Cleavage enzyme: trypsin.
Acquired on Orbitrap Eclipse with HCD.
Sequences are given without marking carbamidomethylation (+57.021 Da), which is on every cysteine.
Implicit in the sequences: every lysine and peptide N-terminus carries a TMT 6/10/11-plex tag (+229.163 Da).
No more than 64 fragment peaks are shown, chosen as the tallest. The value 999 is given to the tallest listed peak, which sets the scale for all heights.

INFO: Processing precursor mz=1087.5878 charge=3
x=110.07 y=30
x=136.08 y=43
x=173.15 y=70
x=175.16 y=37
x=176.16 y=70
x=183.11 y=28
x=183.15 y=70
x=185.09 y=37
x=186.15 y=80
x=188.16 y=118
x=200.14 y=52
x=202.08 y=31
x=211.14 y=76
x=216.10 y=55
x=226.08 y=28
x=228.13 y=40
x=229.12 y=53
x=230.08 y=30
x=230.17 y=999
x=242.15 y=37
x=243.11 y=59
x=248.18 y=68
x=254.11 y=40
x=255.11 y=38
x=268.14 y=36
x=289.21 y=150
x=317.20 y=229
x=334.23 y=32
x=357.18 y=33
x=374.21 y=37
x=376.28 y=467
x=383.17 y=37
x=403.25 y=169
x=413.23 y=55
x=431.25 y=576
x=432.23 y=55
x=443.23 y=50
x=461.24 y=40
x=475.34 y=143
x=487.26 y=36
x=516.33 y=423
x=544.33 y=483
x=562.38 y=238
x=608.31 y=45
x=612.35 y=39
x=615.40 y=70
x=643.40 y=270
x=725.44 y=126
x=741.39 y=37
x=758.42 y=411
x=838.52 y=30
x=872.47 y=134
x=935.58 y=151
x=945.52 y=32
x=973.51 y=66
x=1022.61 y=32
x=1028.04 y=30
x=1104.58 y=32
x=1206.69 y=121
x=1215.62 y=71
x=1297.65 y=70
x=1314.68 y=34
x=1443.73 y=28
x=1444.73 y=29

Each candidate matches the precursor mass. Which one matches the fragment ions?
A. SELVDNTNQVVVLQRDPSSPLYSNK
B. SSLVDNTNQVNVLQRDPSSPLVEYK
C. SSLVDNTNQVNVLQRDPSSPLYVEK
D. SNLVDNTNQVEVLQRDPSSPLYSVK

D fits best.

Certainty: very strong
Explained peaks:
mz,ion
136.08,imm. Y
183.15,internal PL-CO
185.09,internal PS
200.14,internal NL-CO
202.08,internal DN-CO
211.14,internal PL
216.10,internal NT
228.13,internal NL
229.12,internal VE
230.08,internal DN
230.17,tag ion
242.15,internal LQ
243.11,internal NQ
289.21,a1
317.20,b1
357.18,internal QVE
374.21,internal PLY
376.28,y1
403.25,a2
413.23,b2-H2O
431.25,b2
443.23,internal TNQV
461.24,internal SPLY
475.34,y2
516.33,a3
544.33,b3
562.38,y3
615.40,a4
643.40,b4
725.44,y4
741.39,b5-NH3
758.42,b5
838.52,y5
872.47,b6
935.58,y6
945.52,a7
973.51,b7
1022.61,y7
1028.04,b16²⁺
1206.69,y9
1215.62,b9
1297.65,b10-NH3
1314.68,b10
1443.73,b11
1444.73,b11 M+1